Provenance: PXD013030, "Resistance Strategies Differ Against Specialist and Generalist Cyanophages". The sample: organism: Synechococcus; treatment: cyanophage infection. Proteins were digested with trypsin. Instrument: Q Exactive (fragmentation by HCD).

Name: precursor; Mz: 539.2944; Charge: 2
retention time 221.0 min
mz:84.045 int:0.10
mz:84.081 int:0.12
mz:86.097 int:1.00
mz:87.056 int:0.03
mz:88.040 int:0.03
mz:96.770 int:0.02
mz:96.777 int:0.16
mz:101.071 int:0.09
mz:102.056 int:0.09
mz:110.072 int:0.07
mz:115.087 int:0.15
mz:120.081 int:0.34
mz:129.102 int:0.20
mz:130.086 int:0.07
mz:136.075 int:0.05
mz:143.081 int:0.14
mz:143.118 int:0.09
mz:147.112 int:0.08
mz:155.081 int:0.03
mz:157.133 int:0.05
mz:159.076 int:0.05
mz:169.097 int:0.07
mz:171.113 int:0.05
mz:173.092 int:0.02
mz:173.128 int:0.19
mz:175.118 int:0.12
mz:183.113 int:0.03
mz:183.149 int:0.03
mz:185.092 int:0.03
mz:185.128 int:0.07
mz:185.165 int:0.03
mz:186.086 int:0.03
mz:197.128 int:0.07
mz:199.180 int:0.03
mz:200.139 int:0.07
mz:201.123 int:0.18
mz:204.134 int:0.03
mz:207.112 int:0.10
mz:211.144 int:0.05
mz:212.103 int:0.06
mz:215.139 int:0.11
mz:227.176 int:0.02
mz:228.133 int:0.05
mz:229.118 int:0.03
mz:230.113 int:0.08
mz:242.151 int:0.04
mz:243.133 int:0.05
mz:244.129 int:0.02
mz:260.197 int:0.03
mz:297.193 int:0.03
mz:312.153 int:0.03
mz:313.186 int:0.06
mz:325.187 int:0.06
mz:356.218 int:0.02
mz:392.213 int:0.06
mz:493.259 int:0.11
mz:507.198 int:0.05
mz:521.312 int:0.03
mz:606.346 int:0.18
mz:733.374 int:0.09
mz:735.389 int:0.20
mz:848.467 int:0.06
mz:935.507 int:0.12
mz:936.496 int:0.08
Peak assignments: 147.112 (y1); 204.134 (y2); 392.213 (y4); 493.259 (y5); 606.346 (y6); 735.389 (y7); 848.467 (y8); 935.507 (y9); 143.081 (b2); 230.113 (b3); 129.102 (y1-H2O); 130.086 (y1-NH3); 212.103 (b3-H2O); 325.187 (b4-H2O); 115.087 (a2); 159.076 (int(AS)); 173.128 (int(SL-CO)); 183.113 (int(SL-H2O)); 197.128 (int(IT-H2O)); 201.123 (int(SL)); 215.139 (int(IT)); 243.133 (int(LE)); 356.218 (int(LEI)); 84.045 (imm E-H2O); 84.081 (imm K-NH3); 86.097 (imm L/I); 102.056 (imm E)
Match: AASLEITSTGK (firm)
Modifications: none | Chemical formula: C45H80N12O18 | Calculated mass: 1076.5714 Da | Mass error: +2.7 ppm | Intensity explained: 62% | Bonds covered: 8 of 10